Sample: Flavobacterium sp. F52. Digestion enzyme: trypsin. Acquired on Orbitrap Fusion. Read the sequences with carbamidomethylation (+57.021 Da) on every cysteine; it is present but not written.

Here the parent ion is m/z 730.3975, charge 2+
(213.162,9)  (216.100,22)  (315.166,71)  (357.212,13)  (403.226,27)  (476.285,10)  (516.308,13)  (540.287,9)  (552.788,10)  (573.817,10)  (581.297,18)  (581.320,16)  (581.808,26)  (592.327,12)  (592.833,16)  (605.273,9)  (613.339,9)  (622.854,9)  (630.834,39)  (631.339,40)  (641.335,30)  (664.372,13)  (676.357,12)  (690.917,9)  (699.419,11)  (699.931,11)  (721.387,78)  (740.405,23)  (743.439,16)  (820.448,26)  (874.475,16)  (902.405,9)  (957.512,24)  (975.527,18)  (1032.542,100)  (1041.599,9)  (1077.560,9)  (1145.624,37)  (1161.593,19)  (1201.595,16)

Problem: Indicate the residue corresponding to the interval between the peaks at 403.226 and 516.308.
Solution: The difference is 113.082, which corresponds to leucine or isoleucine (L/I), residue mass 113.084.

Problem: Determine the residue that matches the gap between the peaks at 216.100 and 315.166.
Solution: Observed 99.066, residue mass 99.068, matched to valine (V).

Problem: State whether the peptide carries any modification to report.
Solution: No, nothing to report.

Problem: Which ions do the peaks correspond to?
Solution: 403.226 -> y4; 516.308 -> y5 +L; 743.439 -> y7 +NL; 874.475 -> y8 +M; 975.527 -> y9 +T; 1032.542 -> y10 +G; 1145.624 -> y11 +I; 622.854 -> y12++ +V; 216.100 -> b2 +TN; 315.166 -> b3 +V; 957.512 -> y9-H2O; 721.387 -> p-H2O++

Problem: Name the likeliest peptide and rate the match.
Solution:
1. TNVIGTMNLLNAAK (prob. 99%)

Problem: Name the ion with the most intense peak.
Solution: The ion y10 accounts for m/z 1032.542: the last 10 residues (GTMNLLNAAK), charge 1+.

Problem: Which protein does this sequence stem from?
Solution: dTDP-glucose 4,6-dehydratase (rfbB, A0AAI8CJI5, Flavobacterium columnare), residues 102 to 115 (other genes whose proteins hold it: 2).

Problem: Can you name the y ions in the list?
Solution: y4, y5, y7, y8, y9, y10, y11 and y12.